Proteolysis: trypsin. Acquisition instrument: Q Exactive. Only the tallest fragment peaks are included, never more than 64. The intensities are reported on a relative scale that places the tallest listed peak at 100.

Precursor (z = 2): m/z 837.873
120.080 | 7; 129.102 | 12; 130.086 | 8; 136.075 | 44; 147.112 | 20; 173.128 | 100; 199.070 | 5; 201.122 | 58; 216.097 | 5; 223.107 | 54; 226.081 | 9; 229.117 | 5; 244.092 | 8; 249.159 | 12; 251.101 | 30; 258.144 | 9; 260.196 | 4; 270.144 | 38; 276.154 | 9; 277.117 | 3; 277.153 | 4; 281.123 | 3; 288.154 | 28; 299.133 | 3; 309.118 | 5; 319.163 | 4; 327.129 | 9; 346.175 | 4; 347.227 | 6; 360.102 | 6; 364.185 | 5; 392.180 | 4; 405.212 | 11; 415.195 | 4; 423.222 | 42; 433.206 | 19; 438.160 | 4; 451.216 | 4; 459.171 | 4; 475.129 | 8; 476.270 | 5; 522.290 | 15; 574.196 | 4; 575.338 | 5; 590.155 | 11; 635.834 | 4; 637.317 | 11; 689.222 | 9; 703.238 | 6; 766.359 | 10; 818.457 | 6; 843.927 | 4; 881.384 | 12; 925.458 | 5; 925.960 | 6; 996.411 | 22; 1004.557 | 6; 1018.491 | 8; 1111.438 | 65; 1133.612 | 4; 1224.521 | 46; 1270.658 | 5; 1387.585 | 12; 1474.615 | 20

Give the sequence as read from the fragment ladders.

Precursor: m/z 837.873; charge: 2+; neutral mass: 1673.731 Da.

y series, read from the C-terminus, beginning at water plus a proton (19.018):
y1 147.112: +128.094 = K
y2 276.154: +129.042 = E
y3 423.222: +147.068 = F
y4 522.290: +99.068 = V
y5 637.317: +115.027 = D
y6 766.359: +129.042 = E
y7 881.384: +115.025 = D
y8 996.411: +115.027 = D
y9 1111.438: +115.027 = D
y10 1224.521: +113.083 = L/I
y11 1387.585: +163.064 = Y
y12 1474.615: +87.030 = S
MH+ - last y ion: 200.12 = perhaps L/I + S, or T + V (order unknown)

b ions in order from the N-terminus, measured from a proton (1.007):
b2 201.122: +200.115 = perhaps L/I + S, or T + V (order unknown)
b3 288.154: +87.032 = S
b4 451.216: +163.062 = Y

From these steps alone: {200.115}SYLDDDEDVFEK. L = Leu or Ile.

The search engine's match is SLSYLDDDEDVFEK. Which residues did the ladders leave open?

200.115: SL, 200.116 by calculation
The whole peptide comes to 1673.731 Da, against 1673.731 measured.

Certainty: 99%
Identified fragments: 173.128 [a2], 1111.438 [y9], 201.122 [b2], 223.107 [int SY-CO], 1224.521 [y10], 136.075 [immonium Y], 423.222 [y3], 270.144 [b3-H2O], 251.101 [int SY], 288.154 [b3], 996.411 [y8], 1474.615 [y12], 147.112 [y1], 433.206 [b4-H2O], 522.290 [y4], 129.102 [y1-H2O], 1387.585 [y11], 249.159 [int YL-CO], 881.384 [y7], 637.317 [y5], 405.212 [y3-H2O], 766.359 [y6], 276.154 [y2], 258.144 [y2-H2O], 130.086 [y1-NH3], 475.129 [int DDDE], 120.080 [immonium F], 360.102 [int DDE], 364.185 [int LSY], 229.117 [int LD], 459.171 [int LDDD], 451.216 [b4], 392.180 [int YLD], 277.153 [int YL], 346.175 [int LSY-H2O], 277.117 [int FE]